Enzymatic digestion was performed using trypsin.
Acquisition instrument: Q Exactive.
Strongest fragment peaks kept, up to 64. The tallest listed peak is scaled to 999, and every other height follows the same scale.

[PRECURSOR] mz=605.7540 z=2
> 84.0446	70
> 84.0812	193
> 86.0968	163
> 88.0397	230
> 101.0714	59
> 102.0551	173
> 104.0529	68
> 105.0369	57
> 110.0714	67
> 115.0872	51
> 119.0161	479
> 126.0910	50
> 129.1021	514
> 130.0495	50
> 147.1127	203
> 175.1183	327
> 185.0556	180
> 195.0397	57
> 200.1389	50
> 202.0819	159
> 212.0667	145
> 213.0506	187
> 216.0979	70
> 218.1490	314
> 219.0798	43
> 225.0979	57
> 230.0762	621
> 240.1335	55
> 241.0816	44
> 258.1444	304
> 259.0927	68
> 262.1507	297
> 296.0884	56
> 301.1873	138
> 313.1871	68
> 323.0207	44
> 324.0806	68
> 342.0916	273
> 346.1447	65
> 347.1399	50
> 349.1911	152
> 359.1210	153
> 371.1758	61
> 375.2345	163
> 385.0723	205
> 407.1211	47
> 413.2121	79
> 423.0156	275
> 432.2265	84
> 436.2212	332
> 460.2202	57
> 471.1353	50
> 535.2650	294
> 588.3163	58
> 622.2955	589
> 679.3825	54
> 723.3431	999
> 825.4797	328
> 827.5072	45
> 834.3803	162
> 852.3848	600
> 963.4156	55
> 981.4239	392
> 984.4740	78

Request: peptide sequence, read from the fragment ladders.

The precursor ion (m/z 605.7540, charge 2+) has a neutral mass of 1209.493 Da.

y ions: C-terminus first, starting mass water plus a proton (19.018):
y1 175.1183: +156.1005 = R
y2 262.1507: +87.0324 = S
y3 375.2345: +113.0838 = L/I
y4 535.2650: +160.0305 = C(+57.02)
y5 622.2955: +87.0305 = S
y6 723.3431: +101.0476 = T
y7 852.3848: +129.0417 = E
y8 981.4239: +129.0391 = E
Interval from the last y ion to the full peptide (MH+): 229.08 = possibly D + N

b ladder (N-terminus first), start = proton (1.007):
b2 230.0762: +229.0689 = possibly D + N
b3 359.1210: +129.0448 = E

These singly charged ions give only part of the sequence: [229.0689 Da]EETSC(+57.02)LSR. L stands for leucine or isoleucine, which have the same mass.

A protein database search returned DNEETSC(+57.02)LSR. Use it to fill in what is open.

DN weighs 229.070, for the gap of 229.0689.
Whole peptide: calculated 1209.493 Da, measured 1209.493.

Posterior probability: 99%
Peak assignments: 723.3431 is y6 | 230.0762 is b2 | 852.3848 is y7 | 622.2955 is y5 | 981.4239 is y8 | 175.1183 is y1 | 262.1507 is y2 | 535.2650 is y4 | 342.0916 is b3-NH3 | 88.0397 is a1 | 213.0506 is b2-NH3 | 102.0551 is immonium E | 375.2345 is y3 | 86.0968 is immonium L/I | 834.3803 is y7-H2O | 202.0819 is a2 | 359.1210 is b3 | 212.0667 is b2-H2O | 84.0446 is immonium E-H2O | 259.0927 is internal EE | 963.4156 is y8-H2O | 471.1353 is b4-NH3 | 241.0816 is internal EE-H2O